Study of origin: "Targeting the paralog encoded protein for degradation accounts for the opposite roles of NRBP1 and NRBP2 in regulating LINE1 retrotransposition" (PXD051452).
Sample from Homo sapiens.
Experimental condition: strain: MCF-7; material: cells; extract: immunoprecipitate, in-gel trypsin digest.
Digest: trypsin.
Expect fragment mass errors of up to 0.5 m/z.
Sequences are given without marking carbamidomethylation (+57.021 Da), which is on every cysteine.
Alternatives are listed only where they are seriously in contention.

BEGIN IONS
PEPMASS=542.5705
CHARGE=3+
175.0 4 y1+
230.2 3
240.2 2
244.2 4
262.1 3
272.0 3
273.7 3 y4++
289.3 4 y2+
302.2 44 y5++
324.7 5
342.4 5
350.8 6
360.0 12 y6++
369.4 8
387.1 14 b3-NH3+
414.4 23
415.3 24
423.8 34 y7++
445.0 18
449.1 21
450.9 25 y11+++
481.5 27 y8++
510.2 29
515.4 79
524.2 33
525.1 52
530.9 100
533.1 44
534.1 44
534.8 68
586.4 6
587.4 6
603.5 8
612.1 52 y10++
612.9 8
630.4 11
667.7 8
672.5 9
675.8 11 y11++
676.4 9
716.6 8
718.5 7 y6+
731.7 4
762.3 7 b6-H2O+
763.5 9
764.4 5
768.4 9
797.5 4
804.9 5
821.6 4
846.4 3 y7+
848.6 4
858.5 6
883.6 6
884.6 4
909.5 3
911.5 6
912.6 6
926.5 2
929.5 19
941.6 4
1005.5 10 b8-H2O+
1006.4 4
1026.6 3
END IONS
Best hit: QFQM(ox)NDQDGKENR 99%
Calculated mass: 1624.6900 Da; Error: -0.2 ppm; Matched intensity: 25%; Cleavages seen: 9 of 12; Protein match: Protein PRRC2B (PRRC2B, Q5JSZ5); Position in protein: 318-330; Order not shown by the fragments: Q1-F2, M4-N5, K10-E11